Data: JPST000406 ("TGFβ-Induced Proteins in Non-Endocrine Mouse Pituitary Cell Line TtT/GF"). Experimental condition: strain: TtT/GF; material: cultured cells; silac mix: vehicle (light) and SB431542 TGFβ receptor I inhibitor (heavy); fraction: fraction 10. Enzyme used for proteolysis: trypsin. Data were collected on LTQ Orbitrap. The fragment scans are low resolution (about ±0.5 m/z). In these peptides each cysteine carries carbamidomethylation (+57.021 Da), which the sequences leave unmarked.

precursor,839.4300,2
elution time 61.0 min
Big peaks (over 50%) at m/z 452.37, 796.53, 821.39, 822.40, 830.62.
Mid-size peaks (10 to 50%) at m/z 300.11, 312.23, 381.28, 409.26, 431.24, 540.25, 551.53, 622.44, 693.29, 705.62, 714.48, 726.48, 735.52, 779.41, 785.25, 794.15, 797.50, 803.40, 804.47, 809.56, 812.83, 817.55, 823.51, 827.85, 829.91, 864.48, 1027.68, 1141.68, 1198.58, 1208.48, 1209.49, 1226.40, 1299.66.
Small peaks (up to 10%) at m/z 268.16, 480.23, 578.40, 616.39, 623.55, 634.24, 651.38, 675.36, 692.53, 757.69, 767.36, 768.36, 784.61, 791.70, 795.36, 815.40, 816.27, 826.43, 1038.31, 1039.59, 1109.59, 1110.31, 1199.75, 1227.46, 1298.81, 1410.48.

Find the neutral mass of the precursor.
From (m/z − 1.00728) × 2 we get 1676.845 Da.

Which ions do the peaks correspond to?
y2 = 268.16; y3 = 381.28; y4 = 452.37; y5 = 551.53; y6 = 622.44; y7 = 735.52; y8 = 864.48; y9 = 1027.68; y10 = 1141.68; y11 = 1198.58; y12 = 1299.66; y13^2 = 714.48; b4 = 480.23; b6 = 651.38; b11 = 1226.40; y13-18^2 = 705.62; b6-17 = 634.24; b9-18 = 1038.31; b9-17 = 1039.59; b10-18 = 1109.59; b11-18 = 1208.48; precursor-18^2 = 830.62; y6 M+1 = 623.55; y11 M+1 = 1199.75; b11-18 M+1 = 1209.49; b11 M+1 = 1227.46

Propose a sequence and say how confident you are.
YSQTGNYELAVALSR[Label:13C(6)] (0.99)

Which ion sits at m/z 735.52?
m/z 735.52: y7, the last 7 residues (LAVALSR), charge 1+.

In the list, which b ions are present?
b4, b6 and b11.

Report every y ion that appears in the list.
y2, y3, y4, y5, y6, y7, y8, y9, y10, y11, y12 and y13.